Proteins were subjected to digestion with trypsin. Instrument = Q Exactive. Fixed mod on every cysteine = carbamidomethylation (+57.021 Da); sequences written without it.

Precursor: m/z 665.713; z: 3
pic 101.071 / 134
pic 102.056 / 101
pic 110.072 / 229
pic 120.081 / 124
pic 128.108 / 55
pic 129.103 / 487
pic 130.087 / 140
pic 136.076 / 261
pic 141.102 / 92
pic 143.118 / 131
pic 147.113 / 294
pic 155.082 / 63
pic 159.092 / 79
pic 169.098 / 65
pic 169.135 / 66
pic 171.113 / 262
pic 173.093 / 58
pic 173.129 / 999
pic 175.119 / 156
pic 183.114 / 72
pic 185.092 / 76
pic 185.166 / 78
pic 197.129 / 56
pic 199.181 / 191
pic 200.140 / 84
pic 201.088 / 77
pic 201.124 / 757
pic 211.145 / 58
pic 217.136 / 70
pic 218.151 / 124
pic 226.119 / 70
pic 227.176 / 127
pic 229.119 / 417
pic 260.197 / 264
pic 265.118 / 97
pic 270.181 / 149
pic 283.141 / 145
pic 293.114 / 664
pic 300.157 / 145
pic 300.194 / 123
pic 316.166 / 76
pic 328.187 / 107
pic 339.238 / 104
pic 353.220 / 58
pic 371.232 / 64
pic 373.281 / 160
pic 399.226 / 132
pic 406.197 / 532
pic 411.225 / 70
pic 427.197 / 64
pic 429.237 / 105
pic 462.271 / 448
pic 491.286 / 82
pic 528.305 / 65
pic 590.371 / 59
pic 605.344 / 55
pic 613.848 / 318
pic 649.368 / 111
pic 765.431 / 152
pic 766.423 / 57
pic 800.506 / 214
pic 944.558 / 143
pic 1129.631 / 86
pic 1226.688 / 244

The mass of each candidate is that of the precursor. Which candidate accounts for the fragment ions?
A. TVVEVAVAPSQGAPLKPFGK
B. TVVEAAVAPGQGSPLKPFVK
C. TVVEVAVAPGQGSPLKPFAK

Answer C: TVVEVAVAPGQGSPLKPFAK. How many b and y ions match? 9 for A, 5 for B and 15 for C.

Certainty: very high
Ion assignments: 101.071 -> immonium Q, 102.056 -> immonium E, 120.081 -> immonium F, 129.103 -> y1-H2O, 130.087 -> y1-NH3, 141.102 -> int AP-CO, 143.118 -> int VA-CO, 147.113 -> y1, 155.082 -> int PG, 169.098 -> int AP, 171.113 -> int VA, 173.129 -> a2, 183.114 -> y3 2+, 185.092 -> int SP, 200.140 -> y2-H2O, 201.124 -> b2, 211.145 -> int PL, 218.151 -> y2, 226.119 -> int APG, 229.119 -> int VE, 270.181 -> int VAV, 283.141 -> int PGQ, 300.157 -> int EVA, 300.194 -> b3, 316.166 -> int PFA, 328.187 -> int VVE, 339.238 -> int PLK, 399.226 -> int VEVA, 411.225 -> b4-H2O, 427.197 -> int PGQGS, 429.237 -> b4, 462.271 -> y4, 528.305 -> b5, 590.371 -> y5, 605.344 -> y12-NH3 2+, 613.848 -> y12 2+, 649.368 -> y13 2+, 800.506 -> y7, 944.558 -> y9, 1129.631 -> y11, 1226.688 -> y12